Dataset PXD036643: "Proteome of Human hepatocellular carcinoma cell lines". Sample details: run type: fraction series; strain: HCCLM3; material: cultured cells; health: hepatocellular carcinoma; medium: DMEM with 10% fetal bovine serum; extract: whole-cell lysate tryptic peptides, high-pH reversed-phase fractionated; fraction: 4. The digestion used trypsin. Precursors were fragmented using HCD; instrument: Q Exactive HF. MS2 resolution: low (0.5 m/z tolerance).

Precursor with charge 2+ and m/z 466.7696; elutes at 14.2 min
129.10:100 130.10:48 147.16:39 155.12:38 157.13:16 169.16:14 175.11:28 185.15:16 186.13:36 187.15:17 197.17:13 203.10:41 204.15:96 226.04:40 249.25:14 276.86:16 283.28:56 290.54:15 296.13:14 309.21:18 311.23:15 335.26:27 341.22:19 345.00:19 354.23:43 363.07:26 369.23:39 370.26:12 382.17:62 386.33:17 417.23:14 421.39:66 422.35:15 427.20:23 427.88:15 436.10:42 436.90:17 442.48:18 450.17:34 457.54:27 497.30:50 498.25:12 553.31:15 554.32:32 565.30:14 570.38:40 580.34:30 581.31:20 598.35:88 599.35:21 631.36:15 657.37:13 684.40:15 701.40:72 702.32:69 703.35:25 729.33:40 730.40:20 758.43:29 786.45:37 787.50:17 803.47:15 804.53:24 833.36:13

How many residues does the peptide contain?
Peptide length = 8 residues.

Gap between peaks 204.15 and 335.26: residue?
A gap of 131.11 fits methionine (M), residue mass 131.04.

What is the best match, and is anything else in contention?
{"RVIQTMGK": "very strong"}

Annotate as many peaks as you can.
{"129.10": "a1", "147.16": "y1", "186.13": "y2-H2O", "204.15": "y2", "335.26": "y3", "341.22": "a3", "369.23": "b3", "370.26": "b3 M+1", "436.10": "y4", "497.30": "b4", "498.25": "b4 M+1", "580.34": "b5-H2O", "598.35": "b5", "599.35": "b5 M+1", "729.33": "b6", "730.40": "b6 M+1", "758.43": "y7-H2O or a7", "786.45": "b7", "787.50": "b7 M+1"}

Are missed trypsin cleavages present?
Cleavage was missed after R1, for a total of 1.

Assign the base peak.
m/z 129.10, ion a1, the first residue (R), charge 1+, minus CO.